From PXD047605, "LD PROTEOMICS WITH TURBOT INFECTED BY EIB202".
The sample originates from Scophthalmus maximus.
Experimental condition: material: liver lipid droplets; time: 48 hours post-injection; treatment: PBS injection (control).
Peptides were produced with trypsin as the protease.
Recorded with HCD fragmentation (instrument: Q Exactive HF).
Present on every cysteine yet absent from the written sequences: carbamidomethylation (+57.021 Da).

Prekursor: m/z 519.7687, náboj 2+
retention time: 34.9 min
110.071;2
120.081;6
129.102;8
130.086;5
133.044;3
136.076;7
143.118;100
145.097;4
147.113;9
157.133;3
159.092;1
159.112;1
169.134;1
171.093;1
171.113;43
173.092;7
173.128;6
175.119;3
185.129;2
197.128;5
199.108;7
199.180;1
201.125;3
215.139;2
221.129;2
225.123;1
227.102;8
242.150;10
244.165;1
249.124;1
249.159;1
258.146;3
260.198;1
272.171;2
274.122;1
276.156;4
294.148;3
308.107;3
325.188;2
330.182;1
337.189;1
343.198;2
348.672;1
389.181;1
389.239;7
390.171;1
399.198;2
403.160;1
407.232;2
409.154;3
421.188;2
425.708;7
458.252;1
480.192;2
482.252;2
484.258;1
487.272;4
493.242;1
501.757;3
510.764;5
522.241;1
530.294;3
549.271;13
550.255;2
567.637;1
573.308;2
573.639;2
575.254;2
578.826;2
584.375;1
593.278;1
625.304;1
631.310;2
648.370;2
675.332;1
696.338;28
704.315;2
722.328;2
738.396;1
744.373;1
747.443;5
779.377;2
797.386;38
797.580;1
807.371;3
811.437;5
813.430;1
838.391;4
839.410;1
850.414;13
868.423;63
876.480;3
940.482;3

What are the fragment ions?
147.113: y1+
276.156: y2+
389.239: y3+
549.271: y4+
696.338: y5+
348.672: y5++
797.386: y6+
399.198: y6++
868.423: y7+
171.113: b2+
242.150: b3+
343.198: b4+
129.102: y1-H2O+
130.086: y1-NH3+
258.146: y2-H2O+
779.377: y6-H2O+
850.414: y7-H2O+
425.708: y7-H2O++
482.252: y8-H2O++
325.188: b4-H2O+
143.118: a2+
510.764: prec-H2O++
145.097: internal-AT-CO
157.133: internal-LA-CO
173.092: internal-AT
185.129: internal-LA
221.129: internal-TF-CO
249.124: internal-TF
274.122: internal-CL
308.107: internal-FC
409.154: internal-TFC
421.188: internal-FCL
480.192: internal-ATFC
522.241: internal-TFCL
120.081: imm F
133.044: imm C(cam)

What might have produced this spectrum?
- GLATFCLEK	firm, 99%

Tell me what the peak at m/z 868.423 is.
m/z 868.423 is labelled y7+, which refers to the last 7 residues (ATFCLEK), charge 1+.

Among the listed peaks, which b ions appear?
b2, b3 and b4.

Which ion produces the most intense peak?
m/z 143.118 is a2+: the first 2 residues (GL), charge 1+, minus CO.

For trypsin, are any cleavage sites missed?
Count: 0.